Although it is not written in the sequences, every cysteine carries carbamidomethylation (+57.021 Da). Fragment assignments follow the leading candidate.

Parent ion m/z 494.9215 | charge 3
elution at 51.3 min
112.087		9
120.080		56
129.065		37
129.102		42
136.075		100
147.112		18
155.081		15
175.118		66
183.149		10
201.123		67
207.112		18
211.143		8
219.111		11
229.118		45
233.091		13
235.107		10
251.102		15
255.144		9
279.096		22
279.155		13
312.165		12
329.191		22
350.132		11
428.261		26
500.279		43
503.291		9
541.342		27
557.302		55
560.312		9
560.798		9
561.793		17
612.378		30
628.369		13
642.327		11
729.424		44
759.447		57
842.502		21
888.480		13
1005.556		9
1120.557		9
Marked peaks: 112.087 (immonium R-17), 129.065 (b2), 136.075 (immonium Y), 175.118 (y1), 350.132 (internal-AYD), 500.279 (y4), 503.291 (y8^2), 560.798 (y9^2), 628.369 (y5), 642.327 (y10^2), 729.424 (y6), 842.502 (y7), 1005.556 (y8)
Peptide: AGAYDYLTKPIDR
Assignment confidence: high
Mods: none | Elemental formula: C67H103N17O21 | Precursor mass error: -5.9 ppm | Explained intensity: 37% | From protein: Acetoacetate metabolism regulatory protein AtoC (atoC, A0A0K2GGS6) | Precursor neutral mass: 1481.743 Da

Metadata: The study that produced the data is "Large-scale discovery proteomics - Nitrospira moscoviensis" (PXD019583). This one is from Nitrospira moscoviensis. The sample: run type: fraction series; strain: M-1; genome: NZ_CP011801.1; material: cells; medium: NOB mineral salts medium with nitrite; setting: membrane bioreactor, steady state; extract: soluble protein fraction, high pH reversed-phase fractionated; fraction: high pH fraction 3. Proteins were proteolysed with trypsin. Measured on Q Exactive.